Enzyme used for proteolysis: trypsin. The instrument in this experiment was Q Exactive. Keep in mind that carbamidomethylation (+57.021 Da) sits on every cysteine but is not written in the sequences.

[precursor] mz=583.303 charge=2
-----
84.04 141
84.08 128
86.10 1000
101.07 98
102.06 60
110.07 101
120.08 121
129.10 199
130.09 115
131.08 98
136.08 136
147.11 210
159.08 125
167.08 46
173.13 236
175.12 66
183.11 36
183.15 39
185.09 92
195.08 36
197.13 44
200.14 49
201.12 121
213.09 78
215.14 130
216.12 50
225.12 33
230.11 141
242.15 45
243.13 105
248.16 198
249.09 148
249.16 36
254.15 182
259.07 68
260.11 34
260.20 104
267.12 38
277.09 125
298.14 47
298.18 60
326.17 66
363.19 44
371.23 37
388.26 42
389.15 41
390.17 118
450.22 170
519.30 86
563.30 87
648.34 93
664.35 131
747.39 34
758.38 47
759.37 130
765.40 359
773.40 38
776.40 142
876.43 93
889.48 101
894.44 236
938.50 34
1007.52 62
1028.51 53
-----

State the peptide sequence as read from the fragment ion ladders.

Neutral mass 1164.591 Da (precursor m/z 583.303, 2+).

Beginning at water plus a proton (19.018), read the y ions from the C-terminus:
y1 147.11: +128.09 = K
y2 248.16: +101.05 = T
y3 363.19: +115.03 = D
y4 450.22: +87.03 = S
y5 563.30: +113.08 = L/I
y6 664.35: +101.05 = T
y7 765.40: +101.05 = T
y8 894.44: +129.04 = E
y9 1007.52: +113.08 = L/I
Going from the last y ion to the whole peptide (MH+): 158.08 = a gap, perhaps A + S, or G + T

These steps get as far as <gap 158.08>LETTLSDTK, leaving the gaps open. Each L may be isoleucine.

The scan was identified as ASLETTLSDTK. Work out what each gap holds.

The gap of 158.08 is AS, calculated 158.069.
Its calculated mass is 1164.587 Da, and the precursor gives 1164.591.

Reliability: 99%
What each peak is: 147.11 y1; 248.16 y2; 363.19 y3; 450.22 y4; 563.30 y5; 664.35 y6; 765.40 y7; 894.44 y8; 1007.52 y9; 159.08 b2; 129.10 y1-H2O; 130.09 y1-NH3; 747.39 y7-H2O; 876.43 y8-H2O; 254.15 b3-H2O; 131.08 a2; 173.13 internal-SL-CO; 183.11 internal-SL-H2O; 197.13 internal-TL-H2O; 201.12 internal-SL; 215.14 internal-TL; 225.12 internal-LE-H2O; 243.13 internal-LE; 84.04 immonium E-H2O; 84.08 immonium K-NH3; 86.10 immonium L/I; 102.06 immonium E
Probably co-isolated: M(ox)EIQEMQLK (2+, m/z 583.28): 260.20 y2; 277.09 b2; 388.26 y3; 390.17 b3; 648.34 y5; 776.40 y6; 889.48 y7